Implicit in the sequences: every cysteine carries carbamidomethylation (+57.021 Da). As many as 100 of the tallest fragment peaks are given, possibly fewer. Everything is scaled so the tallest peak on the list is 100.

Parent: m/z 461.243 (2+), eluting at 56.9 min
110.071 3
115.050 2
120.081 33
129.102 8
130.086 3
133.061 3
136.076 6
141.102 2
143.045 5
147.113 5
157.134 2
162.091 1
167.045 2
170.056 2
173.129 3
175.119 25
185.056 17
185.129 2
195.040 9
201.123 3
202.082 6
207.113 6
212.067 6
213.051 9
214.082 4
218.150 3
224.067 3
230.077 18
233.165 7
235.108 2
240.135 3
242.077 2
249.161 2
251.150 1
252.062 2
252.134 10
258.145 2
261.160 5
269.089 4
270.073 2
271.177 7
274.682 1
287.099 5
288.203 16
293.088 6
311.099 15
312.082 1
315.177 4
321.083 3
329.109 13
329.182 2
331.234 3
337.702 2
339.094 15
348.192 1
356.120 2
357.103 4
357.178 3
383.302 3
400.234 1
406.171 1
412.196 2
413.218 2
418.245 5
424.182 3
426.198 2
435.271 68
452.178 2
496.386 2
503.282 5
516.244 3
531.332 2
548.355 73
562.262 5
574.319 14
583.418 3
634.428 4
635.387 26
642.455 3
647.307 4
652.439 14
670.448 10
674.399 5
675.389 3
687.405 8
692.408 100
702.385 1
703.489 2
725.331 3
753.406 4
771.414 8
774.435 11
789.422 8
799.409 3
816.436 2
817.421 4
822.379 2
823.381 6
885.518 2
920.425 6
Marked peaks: 175.119 is y1 +R, 288.203 is y2 +L, 435.271 is y3 +F, 548.355 is y4 +L, 274.682 is y4^2+, 635.387 is y5 +S, 692.408 is y6 +G, 230.077 is b2 +DN, 287.099 is b3 +G, 271.177 is y2-NH3, 418.245 is y3-NH3, 531.332 is y4-NH3, 674.399 is y6-H2O, 337.702 is y6-H2O^2+, 789.422 is y7-NH3, 212.067 is b2-H2O, 213.051 is b2-NH3, 269.089 is b3-H2O, 270.073 is b3-NH3, 356.120 is b4-H2O, 357.103 is b4-NH3, 202.082 is a2, 173.129 is int(SL-CO), 201.123 is int(SL), 233.165 is int(LF-CO), 240.135 is int(GSL-H2O), 258.145 is int(GSL), 261.160 is int(LF), 348.192 is int(SLF), 120.081 is imm F
Possible peptides: {"DNGSLFLR": 0.99}
Modified residues: none | Formula: C40H64N12O13 | Calculated monoisotopic mass: 920.4716 Da | Share of listed intensity explained: 58% | Bonds covered: 6 of 7 | Observed mass: 920.471 Da | Cleavage: one end was not made by the enzyme | Stretches of unproven order: D1-N2

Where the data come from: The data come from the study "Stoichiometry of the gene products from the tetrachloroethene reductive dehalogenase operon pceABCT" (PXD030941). Enzyme used for proteolysis: trypsin. Measured on Orbitrap Exploris 480.